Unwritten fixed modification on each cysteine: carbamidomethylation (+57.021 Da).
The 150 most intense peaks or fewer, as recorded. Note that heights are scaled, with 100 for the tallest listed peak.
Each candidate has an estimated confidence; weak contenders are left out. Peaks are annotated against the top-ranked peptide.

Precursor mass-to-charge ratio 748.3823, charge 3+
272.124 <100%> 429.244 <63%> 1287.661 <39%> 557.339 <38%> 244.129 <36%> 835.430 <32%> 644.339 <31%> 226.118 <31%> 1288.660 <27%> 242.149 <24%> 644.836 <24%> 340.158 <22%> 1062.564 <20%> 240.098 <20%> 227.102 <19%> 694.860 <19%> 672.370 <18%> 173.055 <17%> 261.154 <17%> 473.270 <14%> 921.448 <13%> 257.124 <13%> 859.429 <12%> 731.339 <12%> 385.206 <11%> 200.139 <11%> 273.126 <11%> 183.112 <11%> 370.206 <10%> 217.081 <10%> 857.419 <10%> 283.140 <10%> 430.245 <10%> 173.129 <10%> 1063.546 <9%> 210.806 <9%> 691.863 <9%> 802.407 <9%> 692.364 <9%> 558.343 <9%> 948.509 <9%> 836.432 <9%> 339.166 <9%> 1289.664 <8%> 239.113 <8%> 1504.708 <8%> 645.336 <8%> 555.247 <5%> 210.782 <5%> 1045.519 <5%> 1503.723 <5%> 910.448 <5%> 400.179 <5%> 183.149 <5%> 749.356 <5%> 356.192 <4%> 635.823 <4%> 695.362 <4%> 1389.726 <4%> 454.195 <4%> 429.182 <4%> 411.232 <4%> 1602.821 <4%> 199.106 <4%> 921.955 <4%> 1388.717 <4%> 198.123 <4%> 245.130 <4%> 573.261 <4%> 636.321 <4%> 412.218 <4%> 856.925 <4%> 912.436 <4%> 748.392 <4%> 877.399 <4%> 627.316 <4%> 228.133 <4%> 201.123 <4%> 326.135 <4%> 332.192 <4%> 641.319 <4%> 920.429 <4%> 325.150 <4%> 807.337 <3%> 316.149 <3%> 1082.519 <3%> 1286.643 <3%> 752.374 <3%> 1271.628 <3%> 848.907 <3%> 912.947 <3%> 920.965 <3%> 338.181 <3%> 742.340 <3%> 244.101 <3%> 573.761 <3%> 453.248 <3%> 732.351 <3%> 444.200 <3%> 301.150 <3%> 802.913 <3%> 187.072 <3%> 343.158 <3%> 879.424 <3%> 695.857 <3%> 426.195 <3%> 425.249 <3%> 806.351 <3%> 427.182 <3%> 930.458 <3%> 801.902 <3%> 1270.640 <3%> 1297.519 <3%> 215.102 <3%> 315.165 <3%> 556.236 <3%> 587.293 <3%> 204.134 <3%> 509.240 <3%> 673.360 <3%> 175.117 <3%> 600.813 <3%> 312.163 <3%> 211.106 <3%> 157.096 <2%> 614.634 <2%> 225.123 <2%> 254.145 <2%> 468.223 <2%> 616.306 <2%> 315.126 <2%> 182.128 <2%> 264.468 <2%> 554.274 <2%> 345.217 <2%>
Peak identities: 261.154 = y2, 332.192 = y3, 429.244 = y4, 557.339 = y5, 672.370 = y6, 835.430 = y7, 948.509 = y8, 1062.564 = y9, 1287.661 = y11, 644.339 = y11++, 1388.717 = y12, 694.860 = y12++, 1503.723 = y13, 752.374 = y13++, 1602.821 = y14, 801.902 = y14++, 173.055 = b2, 272.124 = b3, 385.206 = b4, 641.319 = b6, 315.165 = y3-NH3, 411.232 = y4-H2O, 412.218 = y4-NH3, 1045.519 = y9-NH3, 587.293 = y10-NH3++, 1270.640 = y11-NH3, 635.823 = y11-NH3++, 856.925 = y15-H2O++, 857.419 = y15-NH3++, 920.965 = y16-H2O++, 921.448 = y16-NH3++, 244.129 = a3, 157.096 = GV internal, 198.123 = PQ-CO internal, 199.106 = TP internal, 200.139 = QV-CO internal, 215.102 = VD internal, 217.081 = DT internal, 226.118 = PQ internal, 228.133 = QV internal, 242.149 = IQ internal, 257.124 = QQ internal, 283.140 = PAN internal, 316.149 = VDT internal, 340.158 = PQN internal, 343.158 = QVD internal, 356.192 = QQV internal, 370.206 = IQQ internal, 453.248 = PQNL internal, 616.306 = PQNLY internal, 731.339 = PQNLYD internal, 245.130 = a3 isotope, 273.126 = b3 isotope, 430.245 = y4 isotope, 558.343 = y5 isotope, 636.321 = y11-NH3++ isotope, 644.836 = y11++ isotope, 645.336 = y11++ 2nd isotope, 695.362 = y12++ isotope, 836.432 = y7 isotope, 921.955 = y16-NH3++ isotope, 1288.660 = y11 isotope, 1289.664 = y11 2nd isotope, 1389.726 = y12 isotope
Best match: DGVIQQVDTPQNLYDKPANK
Est. probability: 0.99
Mods: none
Molecular formula: C97H155N27O34
Error: +0.9 ppm
Bond coverage: 15 of 19
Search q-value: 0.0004
Observed mass: 2242.125 Da
Order not shown by the fragments: D1-G2, P10-Q11, N19-K20

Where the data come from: For digestion, trypsin was used. Data were collected on Q Exactive HF.